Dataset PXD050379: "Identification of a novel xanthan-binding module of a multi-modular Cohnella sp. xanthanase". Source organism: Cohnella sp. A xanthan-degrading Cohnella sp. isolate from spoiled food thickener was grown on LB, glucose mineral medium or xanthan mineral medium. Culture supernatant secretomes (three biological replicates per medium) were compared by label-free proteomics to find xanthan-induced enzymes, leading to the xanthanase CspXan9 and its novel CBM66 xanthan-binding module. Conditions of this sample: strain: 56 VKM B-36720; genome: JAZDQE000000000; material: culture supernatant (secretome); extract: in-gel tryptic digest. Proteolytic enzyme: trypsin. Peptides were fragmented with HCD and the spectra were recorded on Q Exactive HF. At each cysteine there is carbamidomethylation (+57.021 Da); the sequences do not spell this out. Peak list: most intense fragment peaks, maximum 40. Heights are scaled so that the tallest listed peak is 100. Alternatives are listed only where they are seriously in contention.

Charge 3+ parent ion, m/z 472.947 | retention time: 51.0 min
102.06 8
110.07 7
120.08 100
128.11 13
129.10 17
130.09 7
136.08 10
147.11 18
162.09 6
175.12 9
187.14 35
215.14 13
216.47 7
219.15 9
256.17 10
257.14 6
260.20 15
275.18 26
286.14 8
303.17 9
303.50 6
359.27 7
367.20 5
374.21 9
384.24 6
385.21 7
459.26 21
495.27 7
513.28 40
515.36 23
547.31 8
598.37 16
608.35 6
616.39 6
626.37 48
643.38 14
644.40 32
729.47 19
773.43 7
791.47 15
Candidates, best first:
1. ERVQLFEGVVIK: confident, 99%
PTMs: none
Explained intensity: 62%
Bond coverage: 7 of 11
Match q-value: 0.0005
Marked peaks:
147.11  y1
260.20  y2
359.27  y3
515.36  y5
644.40  y6
791.47  y7
513.28  b4
257.14  b4²⁺
626.37  b5
773.43  b6
129.10  y1-H2O
130.09  y1-NH3
495.27  b4-H2O
608.35  b5-H2O
102.06  a1
598.37  a5
256.17  GVV internal
286.14  EGV internal
384.24  RVQ internal
120.08  immonium F